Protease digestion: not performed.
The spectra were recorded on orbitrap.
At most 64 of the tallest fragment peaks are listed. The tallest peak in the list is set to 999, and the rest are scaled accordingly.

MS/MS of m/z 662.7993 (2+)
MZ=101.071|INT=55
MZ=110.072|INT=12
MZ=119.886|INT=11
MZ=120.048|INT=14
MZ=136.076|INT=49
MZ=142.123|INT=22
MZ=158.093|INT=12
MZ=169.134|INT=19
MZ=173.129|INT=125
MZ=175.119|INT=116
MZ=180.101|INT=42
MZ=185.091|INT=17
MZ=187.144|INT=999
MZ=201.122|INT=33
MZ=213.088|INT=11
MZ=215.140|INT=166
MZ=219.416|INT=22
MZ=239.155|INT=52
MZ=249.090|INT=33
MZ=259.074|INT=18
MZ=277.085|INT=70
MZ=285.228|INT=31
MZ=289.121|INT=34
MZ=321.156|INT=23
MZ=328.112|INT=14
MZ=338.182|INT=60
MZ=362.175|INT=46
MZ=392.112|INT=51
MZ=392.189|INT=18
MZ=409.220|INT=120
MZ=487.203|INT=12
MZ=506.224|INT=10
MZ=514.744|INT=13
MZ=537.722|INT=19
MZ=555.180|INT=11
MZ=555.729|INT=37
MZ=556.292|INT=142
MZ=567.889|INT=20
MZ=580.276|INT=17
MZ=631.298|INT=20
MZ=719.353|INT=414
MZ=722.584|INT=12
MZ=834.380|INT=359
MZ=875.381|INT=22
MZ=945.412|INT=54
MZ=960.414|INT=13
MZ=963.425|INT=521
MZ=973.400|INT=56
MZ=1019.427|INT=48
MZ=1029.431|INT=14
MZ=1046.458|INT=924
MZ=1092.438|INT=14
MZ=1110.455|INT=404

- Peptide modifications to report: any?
  Yes. Modification entry: oxidation on M3.

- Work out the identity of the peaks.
  175.119 y1 +R, 338.182 y2 +Y, 409.220 y3 +A, 556.292 y4 +F, 719.353 y5 +Y, 834.380 y6 +D, 963.425 y7 +E, 1110.455 y8 +M[+15.9949], 555.729 y8++, 215.140 b2 +TI, 362.175 b3 +M[+15.9949], 158.093 y1-NH3, 321.156 y2-NH3, 392.189 y3-NH3, 945.412 y7-H2O, 1046.458 y8-CH4SO, 1092.438 y8-H2O, 187.144 a2, 249.090 internal M[+15.9949]E-CO, 259.074 internal M[+15.9949]E-H2O, 277.085 internal M[+15.9949]E, 392.112 internal M[+15.9949]ED, 555.180 internal M[+15.9949]EDY, 136.076 immonium Y

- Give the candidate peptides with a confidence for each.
  TIM[+15.9949]EDYFAYR
Estimated confidence: 99%